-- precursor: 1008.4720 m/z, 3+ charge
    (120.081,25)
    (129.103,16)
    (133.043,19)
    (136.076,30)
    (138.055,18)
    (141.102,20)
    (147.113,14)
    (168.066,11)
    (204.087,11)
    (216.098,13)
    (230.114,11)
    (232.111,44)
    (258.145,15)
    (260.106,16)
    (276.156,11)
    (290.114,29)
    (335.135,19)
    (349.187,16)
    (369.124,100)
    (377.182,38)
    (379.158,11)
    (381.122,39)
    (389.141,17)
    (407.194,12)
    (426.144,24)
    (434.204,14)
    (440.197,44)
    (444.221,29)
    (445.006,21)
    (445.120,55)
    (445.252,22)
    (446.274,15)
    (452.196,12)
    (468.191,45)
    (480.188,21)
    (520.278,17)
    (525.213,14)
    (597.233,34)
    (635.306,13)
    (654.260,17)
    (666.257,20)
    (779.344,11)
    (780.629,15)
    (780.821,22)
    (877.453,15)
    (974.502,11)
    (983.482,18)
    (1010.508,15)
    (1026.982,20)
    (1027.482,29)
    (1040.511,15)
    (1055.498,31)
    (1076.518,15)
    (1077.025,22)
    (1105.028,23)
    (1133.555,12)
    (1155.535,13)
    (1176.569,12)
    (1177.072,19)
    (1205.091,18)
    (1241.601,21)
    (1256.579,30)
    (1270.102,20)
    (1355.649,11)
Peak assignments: 147.113 = y1 | 276.156 = y2 | 407.194 = y3 | 520.278 = y4 | 635.306 = y5 | 877.453 = y7 | 1040.511 = y8 | 1155.535 = y9 | 1256.579 = y10 | 1355.649 = y11 | 1055.498 = y17++ | 1105.028 = y18++ | 1205.091 = y20++ | 129.103 = y1-H2O | 258.145 = y2-H2O | 369.124 = b3-H2O | 468.191 = b4-H2O | 597.233 = b5-H2O | 377.182 = internal FQT | 379.158 = internal SQY | 120.081 = F immonium | 133.043 = C(cam) immonium | 136.076 = Y immonium
Top hit: EPC[+57.0215]VESLVSQYFQTVTDYGK[+57.0215]DLMEK, favoured
Neutral mass: 3022.394 Da

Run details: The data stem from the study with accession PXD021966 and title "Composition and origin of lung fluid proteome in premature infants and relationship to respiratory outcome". Species: Homo sapiens. Sample details: material: blood plasma; clinical group: intubated premature infant with lung injury. Enzyme used for proteolysis: trypsin. The spectra come from Q Exactive, and fragmentation was by HCD.